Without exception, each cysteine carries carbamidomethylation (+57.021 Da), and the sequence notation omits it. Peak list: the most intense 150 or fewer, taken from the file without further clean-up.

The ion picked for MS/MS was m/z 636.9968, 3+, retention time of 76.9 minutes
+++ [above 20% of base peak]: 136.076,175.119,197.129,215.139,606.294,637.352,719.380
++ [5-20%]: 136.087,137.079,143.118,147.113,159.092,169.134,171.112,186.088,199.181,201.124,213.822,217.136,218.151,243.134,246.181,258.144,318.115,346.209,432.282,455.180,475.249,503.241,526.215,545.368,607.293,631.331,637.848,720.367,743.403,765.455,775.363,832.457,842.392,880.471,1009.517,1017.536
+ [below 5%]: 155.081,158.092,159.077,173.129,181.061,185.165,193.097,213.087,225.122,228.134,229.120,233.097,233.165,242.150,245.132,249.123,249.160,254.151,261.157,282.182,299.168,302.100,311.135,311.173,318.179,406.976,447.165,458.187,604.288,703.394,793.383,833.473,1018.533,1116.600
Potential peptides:
  VAFTGSTEVGQLIMEGAAK	secure
Modified residues: none
Formula: C83H137N21O28S
Error: +1.2 ppm
Matched intensity: 31%
Protein's organism: Dreissena polymorpha
Measured neutral mass: 1907.969 Da
Order not fixed by the main ion series: V1-A2, T4-E8, G10-Q11, G16-A17
Annotated peaks: 606.294: y6; 719.380: y7; 147.113: y1; 346.209: y4; 171.112: b2; 475.249: y5; 201.124: y2-NH3; 607.293: y6+i; 832.457: y8; 143.118: a2; 1017.536: y10; 775.363: b8-H2O; 631.331: p-NH3^3; 218.151: y2; 793.383: b8; 229.120: y5-H2O^2; 1116.600: y11; 1018.533: y10+i; 318.179: b3

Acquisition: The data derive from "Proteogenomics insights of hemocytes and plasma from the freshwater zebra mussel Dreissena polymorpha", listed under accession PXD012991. Species: Dreissena polymorpha. Protease used: trypsin. Instrument | Q Exactive.